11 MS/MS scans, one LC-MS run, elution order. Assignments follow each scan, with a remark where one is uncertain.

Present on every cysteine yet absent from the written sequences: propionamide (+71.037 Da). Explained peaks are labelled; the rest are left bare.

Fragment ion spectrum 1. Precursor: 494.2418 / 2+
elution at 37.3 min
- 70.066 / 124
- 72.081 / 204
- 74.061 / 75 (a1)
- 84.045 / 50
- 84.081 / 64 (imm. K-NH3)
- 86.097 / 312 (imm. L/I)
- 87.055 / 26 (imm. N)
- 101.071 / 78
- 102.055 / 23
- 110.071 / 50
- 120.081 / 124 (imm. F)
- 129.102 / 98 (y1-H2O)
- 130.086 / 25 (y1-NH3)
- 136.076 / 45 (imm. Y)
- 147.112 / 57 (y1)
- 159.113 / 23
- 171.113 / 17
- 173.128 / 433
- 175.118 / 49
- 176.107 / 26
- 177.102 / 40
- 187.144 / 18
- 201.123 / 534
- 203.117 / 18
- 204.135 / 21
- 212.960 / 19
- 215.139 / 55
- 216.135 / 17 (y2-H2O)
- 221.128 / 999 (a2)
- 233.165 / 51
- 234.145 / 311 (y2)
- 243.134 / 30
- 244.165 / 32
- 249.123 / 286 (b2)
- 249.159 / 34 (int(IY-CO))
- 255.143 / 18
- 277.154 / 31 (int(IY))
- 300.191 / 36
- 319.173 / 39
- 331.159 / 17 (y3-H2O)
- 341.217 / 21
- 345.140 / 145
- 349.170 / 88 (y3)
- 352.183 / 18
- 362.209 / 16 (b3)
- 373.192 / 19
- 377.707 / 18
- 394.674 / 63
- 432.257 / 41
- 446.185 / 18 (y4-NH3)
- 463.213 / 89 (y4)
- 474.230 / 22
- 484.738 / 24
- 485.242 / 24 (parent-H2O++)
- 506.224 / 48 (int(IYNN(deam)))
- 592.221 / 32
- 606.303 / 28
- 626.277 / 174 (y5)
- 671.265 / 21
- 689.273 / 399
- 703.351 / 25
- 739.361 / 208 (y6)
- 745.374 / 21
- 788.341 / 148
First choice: TFIYNN(deam)SK (confidence 95%)
Precursor mass error: -1.9 ppm
Intensity explained: 51%
Measured neutral mass: 986.469 Da

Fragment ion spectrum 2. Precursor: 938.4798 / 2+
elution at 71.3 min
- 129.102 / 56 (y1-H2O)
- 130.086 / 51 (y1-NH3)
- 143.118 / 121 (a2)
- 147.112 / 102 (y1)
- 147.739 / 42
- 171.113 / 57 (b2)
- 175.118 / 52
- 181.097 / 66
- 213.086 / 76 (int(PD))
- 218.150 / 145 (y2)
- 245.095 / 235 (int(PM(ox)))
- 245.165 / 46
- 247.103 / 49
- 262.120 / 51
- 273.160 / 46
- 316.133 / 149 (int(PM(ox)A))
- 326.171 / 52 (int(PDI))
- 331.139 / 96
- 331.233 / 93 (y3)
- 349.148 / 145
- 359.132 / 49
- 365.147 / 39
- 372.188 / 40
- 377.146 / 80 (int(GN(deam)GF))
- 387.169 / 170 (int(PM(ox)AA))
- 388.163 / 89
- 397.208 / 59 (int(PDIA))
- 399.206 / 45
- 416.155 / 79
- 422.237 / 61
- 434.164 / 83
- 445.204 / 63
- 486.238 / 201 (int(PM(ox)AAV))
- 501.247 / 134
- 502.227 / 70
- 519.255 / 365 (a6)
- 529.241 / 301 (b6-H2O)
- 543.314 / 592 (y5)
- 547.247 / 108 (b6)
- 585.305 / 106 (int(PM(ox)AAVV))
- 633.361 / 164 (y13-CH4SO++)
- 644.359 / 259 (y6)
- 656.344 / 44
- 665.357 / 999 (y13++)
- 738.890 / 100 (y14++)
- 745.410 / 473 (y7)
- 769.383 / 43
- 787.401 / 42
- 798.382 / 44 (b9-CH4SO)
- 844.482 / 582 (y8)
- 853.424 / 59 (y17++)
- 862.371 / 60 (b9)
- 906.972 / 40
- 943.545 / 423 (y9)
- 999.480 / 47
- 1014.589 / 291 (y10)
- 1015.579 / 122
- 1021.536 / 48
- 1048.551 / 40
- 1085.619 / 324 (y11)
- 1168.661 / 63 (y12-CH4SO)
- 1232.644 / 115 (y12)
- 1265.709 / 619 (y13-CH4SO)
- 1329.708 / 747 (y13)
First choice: GIGN(deam)GFPM(ox)AAVVTTPDIAK (confidence 95%)
Precursor mass error: +0.1 ppm
Intensity explained: 83%
Measured neutral mass: 1874.945 Da

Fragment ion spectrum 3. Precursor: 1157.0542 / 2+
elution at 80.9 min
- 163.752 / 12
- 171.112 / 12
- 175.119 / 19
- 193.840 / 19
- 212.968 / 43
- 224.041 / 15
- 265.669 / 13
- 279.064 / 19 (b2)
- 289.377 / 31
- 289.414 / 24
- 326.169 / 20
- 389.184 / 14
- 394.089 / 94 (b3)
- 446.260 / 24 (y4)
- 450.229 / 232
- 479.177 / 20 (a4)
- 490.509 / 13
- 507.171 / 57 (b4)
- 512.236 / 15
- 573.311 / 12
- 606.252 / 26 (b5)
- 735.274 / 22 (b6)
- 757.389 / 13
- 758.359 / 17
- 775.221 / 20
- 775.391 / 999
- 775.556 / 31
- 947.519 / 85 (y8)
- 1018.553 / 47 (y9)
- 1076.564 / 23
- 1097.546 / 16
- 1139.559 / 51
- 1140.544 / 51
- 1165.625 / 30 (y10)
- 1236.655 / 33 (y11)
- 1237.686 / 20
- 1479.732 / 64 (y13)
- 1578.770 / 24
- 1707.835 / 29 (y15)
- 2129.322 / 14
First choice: DM(diox)DLVEVNEAFAPQYLAVEK (confidence 85%)
Precursor mass error: +2.4 ppm
Intensity explained: 24%
Measured neutral mass: 2312.094 Da

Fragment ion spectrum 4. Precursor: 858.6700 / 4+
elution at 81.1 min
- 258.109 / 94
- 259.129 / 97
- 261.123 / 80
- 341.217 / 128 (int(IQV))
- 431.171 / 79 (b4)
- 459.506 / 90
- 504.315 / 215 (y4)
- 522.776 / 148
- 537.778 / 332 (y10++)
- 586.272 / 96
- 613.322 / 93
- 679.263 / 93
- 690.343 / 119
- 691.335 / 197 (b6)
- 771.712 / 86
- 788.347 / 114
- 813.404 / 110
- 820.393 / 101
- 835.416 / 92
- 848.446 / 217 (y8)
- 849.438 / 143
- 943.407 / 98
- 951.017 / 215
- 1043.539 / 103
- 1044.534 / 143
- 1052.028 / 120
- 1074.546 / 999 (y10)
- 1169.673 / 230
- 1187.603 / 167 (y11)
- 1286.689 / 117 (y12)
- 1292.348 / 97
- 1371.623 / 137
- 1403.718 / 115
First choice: TAEEFLQQM(ox)NYSTNTQIQVLPEGGETPIFK with an M+2 precursor (confidence 55%)
Measured neutral mass: 3430.651 Da (M+2 peak)

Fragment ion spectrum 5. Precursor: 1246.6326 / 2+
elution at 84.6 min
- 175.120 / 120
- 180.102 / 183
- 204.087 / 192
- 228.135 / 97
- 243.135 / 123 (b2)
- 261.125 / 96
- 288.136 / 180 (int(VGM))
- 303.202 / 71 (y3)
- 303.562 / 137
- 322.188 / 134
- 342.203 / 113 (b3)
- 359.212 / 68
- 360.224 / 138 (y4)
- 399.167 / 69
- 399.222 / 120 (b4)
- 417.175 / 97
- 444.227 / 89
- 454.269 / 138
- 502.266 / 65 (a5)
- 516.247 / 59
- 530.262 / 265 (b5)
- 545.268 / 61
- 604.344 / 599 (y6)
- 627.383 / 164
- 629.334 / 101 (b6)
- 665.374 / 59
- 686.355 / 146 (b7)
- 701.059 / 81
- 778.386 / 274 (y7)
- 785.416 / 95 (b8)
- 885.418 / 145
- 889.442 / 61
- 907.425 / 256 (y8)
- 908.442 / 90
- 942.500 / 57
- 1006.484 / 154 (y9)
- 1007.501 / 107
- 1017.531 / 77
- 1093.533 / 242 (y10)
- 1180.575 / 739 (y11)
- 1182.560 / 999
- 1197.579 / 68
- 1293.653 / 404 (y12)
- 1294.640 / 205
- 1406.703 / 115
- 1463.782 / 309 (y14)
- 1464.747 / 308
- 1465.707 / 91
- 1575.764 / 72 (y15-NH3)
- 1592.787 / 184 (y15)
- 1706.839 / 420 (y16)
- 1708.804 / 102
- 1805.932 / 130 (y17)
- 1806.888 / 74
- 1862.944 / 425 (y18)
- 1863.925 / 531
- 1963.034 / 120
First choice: LEVGMVGVNEGLISSVECPFGGVK with an M+1 precursor (confidence 99%)
Intensity explained: 53%
Measured neutral mass: 2491.251 Da (M+1 peak)

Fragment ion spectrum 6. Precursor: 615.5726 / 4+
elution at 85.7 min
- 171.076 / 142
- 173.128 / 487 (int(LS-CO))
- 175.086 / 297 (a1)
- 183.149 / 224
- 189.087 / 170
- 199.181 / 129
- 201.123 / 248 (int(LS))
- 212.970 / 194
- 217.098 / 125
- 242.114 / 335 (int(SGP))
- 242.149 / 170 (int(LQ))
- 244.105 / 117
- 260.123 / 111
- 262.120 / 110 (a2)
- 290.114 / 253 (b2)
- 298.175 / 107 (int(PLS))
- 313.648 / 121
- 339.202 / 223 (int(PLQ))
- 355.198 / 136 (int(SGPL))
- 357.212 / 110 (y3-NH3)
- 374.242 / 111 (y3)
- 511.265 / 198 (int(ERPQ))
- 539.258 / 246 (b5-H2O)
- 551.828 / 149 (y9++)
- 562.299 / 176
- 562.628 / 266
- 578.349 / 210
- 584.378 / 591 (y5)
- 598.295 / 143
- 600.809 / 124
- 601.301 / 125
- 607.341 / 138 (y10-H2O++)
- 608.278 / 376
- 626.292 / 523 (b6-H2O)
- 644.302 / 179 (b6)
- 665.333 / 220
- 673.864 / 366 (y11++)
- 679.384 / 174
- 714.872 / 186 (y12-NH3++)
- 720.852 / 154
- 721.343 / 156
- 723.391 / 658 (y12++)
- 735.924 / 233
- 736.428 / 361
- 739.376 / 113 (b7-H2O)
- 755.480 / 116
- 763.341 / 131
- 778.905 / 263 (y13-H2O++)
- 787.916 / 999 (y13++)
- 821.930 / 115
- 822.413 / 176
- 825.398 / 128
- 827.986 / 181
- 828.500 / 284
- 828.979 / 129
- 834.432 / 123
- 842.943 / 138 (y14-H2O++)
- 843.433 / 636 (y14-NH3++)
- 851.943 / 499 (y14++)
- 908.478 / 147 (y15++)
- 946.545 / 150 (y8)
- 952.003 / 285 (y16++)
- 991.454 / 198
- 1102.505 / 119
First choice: W(ox)SGPLSLQEVDERPQHPLQVK (confidence 70%)
Measured neutral mass: 2458.261 Da

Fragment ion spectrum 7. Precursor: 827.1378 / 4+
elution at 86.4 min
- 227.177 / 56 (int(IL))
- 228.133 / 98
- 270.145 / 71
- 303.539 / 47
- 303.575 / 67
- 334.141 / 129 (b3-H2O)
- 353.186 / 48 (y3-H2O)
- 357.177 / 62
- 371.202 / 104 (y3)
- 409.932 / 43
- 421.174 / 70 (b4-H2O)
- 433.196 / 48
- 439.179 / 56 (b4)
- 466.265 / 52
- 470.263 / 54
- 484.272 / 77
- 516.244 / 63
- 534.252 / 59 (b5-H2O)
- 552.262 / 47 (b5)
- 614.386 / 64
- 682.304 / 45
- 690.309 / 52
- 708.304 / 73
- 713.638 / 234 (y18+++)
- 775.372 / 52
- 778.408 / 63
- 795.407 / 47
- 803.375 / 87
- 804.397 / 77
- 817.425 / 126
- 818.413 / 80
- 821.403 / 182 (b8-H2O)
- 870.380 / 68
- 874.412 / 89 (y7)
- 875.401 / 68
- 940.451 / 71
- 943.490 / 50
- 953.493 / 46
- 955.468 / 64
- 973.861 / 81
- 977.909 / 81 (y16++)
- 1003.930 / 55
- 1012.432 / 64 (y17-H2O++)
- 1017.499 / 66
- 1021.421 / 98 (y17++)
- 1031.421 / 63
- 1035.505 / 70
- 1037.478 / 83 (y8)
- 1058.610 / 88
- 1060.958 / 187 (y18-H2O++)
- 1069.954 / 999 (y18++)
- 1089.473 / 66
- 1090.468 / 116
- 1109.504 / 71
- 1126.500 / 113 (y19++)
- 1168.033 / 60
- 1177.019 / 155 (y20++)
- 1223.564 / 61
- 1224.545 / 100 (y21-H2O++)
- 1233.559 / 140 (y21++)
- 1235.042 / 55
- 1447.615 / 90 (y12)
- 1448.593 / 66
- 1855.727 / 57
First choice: STYSLSSILTLPSSEYQSHDAYTCEVSHK with an M+1 precursor (confidence 90%)
Intensity explained: 53%
Measured neutral mass: 3304.522 Da (M+1 peak)

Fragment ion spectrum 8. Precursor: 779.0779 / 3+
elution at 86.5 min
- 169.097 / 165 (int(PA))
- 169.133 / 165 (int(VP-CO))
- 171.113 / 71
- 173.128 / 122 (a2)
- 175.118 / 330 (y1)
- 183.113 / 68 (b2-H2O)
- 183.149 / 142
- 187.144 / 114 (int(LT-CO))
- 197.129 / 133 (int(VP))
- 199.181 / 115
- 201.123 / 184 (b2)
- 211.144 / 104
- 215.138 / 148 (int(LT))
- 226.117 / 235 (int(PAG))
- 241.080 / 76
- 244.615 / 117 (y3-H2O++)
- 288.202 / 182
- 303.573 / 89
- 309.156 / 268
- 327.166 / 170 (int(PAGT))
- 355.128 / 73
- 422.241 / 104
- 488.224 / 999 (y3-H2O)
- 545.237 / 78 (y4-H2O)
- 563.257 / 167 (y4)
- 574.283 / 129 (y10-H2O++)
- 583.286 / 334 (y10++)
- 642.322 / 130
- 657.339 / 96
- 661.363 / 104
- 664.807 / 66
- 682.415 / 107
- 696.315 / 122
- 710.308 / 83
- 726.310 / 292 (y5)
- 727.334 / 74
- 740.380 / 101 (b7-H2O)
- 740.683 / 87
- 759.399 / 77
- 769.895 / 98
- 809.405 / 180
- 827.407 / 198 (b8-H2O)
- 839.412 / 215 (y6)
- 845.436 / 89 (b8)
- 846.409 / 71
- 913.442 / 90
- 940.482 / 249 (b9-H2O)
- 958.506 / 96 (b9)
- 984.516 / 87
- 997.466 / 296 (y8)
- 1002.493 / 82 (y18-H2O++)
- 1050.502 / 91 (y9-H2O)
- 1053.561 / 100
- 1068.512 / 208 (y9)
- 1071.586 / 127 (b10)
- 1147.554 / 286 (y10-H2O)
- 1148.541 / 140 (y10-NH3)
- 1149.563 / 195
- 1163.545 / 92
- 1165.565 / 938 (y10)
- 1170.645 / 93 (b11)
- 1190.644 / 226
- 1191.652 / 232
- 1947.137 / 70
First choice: LSLTLDDSLLVPAGTLYGW(ox)ER (confidence 70%)
Measured neutral mass: 2334.212 Da

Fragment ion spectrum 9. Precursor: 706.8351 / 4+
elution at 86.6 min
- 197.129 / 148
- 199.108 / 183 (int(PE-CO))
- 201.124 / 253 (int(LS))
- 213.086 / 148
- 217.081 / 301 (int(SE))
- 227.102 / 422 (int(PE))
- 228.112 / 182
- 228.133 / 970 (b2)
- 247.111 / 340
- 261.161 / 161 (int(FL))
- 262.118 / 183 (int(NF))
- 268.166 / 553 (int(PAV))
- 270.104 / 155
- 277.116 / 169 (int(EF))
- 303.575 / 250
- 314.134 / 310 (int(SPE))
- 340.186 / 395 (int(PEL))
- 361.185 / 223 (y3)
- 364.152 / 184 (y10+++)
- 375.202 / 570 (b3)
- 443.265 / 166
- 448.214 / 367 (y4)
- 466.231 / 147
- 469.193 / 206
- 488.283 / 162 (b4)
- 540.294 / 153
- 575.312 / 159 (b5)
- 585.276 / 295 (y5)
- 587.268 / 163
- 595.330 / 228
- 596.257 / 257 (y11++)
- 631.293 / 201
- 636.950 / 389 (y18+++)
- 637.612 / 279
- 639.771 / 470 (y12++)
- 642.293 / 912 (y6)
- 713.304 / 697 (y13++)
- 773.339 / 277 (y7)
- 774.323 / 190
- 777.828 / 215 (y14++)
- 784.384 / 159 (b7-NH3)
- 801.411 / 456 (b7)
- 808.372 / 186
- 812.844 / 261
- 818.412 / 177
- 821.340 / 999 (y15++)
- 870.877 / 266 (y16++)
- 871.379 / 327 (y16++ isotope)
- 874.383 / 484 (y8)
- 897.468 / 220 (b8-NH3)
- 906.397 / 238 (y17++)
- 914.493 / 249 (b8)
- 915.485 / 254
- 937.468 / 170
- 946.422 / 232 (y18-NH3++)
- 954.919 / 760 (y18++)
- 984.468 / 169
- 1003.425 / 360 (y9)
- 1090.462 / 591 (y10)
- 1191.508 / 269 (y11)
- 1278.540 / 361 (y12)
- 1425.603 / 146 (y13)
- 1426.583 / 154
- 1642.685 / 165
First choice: LNFLSPELPAVSEFSTSETMGHSADR with an M+2 precursor (confidence 99%)
Intensity explained: 77%
Measured neutral mass: 2823.311 Da (M+2 peak)

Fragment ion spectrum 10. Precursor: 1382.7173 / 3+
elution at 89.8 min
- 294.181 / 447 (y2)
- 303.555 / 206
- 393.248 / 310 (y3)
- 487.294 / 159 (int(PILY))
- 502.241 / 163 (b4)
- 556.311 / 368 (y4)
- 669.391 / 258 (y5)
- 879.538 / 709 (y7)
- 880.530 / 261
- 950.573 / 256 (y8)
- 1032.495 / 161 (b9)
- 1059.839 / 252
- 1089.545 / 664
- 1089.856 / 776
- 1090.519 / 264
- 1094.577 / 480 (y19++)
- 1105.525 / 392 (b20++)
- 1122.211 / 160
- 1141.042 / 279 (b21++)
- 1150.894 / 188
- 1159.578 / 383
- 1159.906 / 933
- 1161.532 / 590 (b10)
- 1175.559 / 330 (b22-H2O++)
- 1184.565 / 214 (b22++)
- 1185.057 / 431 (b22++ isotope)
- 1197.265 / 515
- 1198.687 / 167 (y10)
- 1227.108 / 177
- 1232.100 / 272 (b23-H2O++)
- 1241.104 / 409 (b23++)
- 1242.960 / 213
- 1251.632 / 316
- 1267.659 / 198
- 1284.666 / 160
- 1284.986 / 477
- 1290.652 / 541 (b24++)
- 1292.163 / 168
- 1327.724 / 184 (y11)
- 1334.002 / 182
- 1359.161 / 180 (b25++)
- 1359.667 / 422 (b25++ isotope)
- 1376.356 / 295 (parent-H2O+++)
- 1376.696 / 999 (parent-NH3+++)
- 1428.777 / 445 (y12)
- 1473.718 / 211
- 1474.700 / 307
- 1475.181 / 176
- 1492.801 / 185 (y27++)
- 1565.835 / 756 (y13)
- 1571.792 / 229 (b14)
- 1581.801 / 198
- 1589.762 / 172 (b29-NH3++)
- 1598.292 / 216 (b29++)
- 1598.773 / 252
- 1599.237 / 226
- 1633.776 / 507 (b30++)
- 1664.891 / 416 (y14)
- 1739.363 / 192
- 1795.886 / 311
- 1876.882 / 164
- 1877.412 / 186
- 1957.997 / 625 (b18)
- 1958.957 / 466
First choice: VMDRPGNYVEPTIVTGLDHDASIVHTETFAPILYVFK with an M+1 precursor (confidence 90%)
Intensity explained: 58%
Measured neutral mass: 4145.130 Da (M+1 peak)

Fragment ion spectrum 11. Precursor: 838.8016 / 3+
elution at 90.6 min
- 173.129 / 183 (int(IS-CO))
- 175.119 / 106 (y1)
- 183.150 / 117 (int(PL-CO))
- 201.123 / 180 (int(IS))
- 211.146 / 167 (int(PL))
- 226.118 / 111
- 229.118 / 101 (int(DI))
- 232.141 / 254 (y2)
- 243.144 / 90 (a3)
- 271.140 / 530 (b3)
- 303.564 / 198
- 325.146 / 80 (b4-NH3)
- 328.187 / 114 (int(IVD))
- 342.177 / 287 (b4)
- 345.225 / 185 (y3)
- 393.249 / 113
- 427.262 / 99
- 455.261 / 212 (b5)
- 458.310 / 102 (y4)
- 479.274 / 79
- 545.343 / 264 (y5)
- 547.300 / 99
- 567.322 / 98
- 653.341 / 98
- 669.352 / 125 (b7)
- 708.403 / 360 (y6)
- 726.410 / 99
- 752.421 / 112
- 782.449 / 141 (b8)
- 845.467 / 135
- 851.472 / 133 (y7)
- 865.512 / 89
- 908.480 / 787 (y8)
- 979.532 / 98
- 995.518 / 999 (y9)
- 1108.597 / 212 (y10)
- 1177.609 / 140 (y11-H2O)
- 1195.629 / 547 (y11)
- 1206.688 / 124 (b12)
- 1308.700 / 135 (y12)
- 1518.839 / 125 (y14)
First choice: NGVAIVDIVDPLISLSGE(me)YSIIGR (confidence 90%)
Precursor mass error: +3.5 ppm
Intensity explained: 83%
Measured neutral mass: 2513.383 Da

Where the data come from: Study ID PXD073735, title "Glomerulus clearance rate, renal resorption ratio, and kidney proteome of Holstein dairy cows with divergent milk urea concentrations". Sample from Bos taurus. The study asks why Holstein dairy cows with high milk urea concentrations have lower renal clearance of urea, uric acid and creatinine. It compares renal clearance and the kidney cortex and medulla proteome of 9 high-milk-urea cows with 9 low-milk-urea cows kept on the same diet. Conditions of this sample: strain: German Holstein; material: kidney cortex and medulla; medium: total mixed ration, 15% crude protein. The proteins had been digested by trypsin. Analysis was carried out on Q Exactive HF.